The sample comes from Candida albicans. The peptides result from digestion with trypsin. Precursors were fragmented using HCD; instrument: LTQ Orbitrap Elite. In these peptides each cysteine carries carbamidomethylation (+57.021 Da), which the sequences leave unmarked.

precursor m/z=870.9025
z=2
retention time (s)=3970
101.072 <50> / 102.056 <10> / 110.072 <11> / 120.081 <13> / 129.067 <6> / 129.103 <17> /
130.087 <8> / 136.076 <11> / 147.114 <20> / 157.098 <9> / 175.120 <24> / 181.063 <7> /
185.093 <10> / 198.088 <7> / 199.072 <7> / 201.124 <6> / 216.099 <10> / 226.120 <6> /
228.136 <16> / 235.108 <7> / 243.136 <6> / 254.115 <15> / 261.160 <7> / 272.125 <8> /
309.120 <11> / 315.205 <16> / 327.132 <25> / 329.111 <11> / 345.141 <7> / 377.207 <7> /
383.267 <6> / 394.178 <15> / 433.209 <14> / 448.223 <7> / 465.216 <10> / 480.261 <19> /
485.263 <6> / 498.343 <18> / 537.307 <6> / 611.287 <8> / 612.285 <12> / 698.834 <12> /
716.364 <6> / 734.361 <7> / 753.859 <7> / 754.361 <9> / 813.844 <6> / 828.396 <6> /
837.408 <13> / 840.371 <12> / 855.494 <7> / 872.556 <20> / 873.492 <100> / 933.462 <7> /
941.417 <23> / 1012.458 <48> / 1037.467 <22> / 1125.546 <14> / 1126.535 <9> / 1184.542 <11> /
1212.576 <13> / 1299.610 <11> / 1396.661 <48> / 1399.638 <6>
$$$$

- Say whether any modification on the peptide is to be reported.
  No, none to report.

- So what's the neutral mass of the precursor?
  1739.790 Da; that is (m/z − 1.00728) times 2.

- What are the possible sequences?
  * ESQPSSIATNMDYAAR | near certain, 99%

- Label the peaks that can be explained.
  175.120: y1 +R, 480.261: y4 +YAA, 840.371: y7 +NMD, 941.417: y8 +T, 1012.458: y9 +A, 1125.546: y10 +I, 1212.576: y11 +S, 1299.610: y12 +S, 1396.661: y13 +P, 698.834: y13^2, 345.141: b3 +ESQ, 753.859: y14-H2O^2, 199.072: b2-H2O, 327.132: b3-H2O, 102.056: a1, 254.115: int PSS-H2O, 272.125: int PSS, 101.072: immonium Q, 136.076: immonium Y, 754.361: y14-H2O^2 13C

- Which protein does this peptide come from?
  NAD(P)-binding protein (CAALFM_C204330CA, Q59TB0), residues 302 to 317.

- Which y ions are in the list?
  y1, y4, y7, y8, y9, y10, y11, y12 and y13.

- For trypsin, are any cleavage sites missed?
  Count: 0.